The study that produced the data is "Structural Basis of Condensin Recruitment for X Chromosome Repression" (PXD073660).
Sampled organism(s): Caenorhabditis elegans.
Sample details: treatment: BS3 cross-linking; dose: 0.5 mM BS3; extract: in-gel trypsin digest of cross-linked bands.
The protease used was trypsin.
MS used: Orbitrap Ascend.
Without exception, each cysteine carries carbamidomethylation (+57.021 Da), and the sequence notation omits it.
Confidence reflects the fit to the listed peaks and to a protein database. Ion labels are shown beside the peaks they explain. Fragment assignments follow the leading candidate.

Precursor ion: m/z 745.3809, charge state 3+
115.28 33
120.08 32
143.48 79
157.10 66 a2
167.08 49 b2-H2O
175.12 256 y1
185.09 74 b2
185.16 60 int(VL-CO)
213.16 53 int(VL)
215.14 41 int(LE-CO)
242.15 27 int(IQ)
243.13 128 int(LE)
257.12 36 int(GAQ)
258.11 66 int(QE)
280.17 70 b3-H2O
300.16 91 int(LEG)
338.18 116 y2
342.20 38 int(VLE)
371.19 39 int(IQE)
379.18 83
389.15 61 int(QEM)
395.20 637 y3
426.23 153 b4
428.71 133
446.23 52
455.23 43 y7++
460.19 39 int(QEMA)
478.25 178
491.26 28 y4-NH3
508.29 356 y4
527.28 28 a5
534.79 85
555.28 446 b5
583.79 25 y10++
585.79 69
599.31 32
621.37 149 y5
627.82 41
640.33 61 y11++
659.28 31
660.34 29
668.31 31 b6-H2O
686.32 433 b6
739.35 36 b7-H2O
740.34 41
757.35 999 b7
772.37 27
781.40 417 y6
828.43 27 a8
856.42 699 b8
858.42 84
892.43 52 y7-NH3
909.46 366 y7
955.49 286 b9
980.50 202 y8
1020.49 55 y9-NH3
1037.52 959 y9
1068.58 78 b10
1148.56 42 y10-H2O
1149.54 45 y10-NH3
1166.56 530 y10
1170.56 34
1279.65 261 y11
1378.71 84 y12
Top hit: (+26.02)-ASIQEMAVVLEGAQCIIGYR, 70%
Neutral mass: 2233.121 Da